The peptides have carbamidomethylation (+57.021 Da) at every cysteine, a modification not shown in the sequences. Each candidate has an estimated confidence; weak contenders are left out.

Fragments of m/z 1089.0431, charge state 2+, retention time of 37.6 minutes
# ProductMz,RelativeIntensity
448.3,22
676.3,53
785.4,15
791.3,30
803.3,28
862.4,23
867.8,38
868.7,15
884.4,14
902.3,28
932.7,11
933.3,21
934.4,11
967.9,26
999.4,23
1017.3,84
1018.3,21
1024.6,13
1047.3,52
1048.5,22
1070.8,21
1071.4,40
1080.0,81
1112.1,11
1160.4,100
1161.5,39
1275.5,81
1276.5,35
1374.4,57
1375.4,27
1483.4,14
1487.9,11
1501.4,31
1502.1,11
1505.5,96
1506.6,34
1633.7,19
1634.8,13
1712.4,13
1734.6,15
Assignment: EIAETKMVDLNAADVEAAMR (99%)
Monoisotopic mass: 2176.0504 Da; Precursor mass error: +9.8 ppm; Matched intensity: 91%; Cleavages seen: 15 of 19; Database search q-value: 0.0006; Protein match: Large ribosomal subunit protein uL11 (rplK, A0A2T5IJA7); Order taken from the database: V15-E16, A17-R20
Ions assigned: [(448.3, "y4"), (676.3, "y6"), (785.4, "b7-18"), (791.3, "y7"), (803.3, "b7"), (862.4, "y8"), (867.8, "y16(2+)"), (884.4, "b8-18"), (902.3, "b8"), (932.7, "y17(2+)"), (933.3, "y9"), (934.4, "y9 iso1"), (967.9, "y18(2+)"), (999.4, "b9-18"), (1017.3, "b9"), (1018.3, "b9 iso1"), (1024.6, "y19(2+)"), (1047.3, "y10"), (1048.5, "y10 iso1"), (1080.0, "precursor-18(2+)"), (1160.4, "y11"), (1161.5, "y11 iso1"), (1275.5, "y12"), (1276.5, "y12 iso1"), (1374.4, "y13"), (1375.4, "y13 iso1"), (1483.4, "b14-18"), (1501.4, "b14"), (1505.5, "y14"), (1506.6, "y14 iso1"), (1633.7, "y15"), (1634.8, "y15 iso1"), (1734.6, "y16")]

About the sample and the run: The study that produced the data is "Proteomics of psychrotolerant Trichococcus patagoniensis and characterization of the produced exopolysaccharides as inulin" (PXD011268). Sample species: Trichococcus patagoniensis. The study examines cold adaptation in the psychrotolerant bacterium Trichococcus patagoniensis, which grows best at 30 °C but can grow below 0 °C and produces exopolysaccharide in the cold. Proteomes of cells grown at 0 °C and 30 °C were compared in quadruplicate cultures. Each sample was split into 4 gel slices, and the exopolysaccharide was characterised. Conditions of this sample: strain: DSM 18806T; material: cells; treatment: growth at 0 °C; extract: French press lysate, in-gel tryptic digest; fraction: gel slice d. Digestion enzyme: trypsin. Fragment spectra were generated by CID and measured on LTQ Orbitrap. The fragment scans are low resolution (about ±0.5 m/z).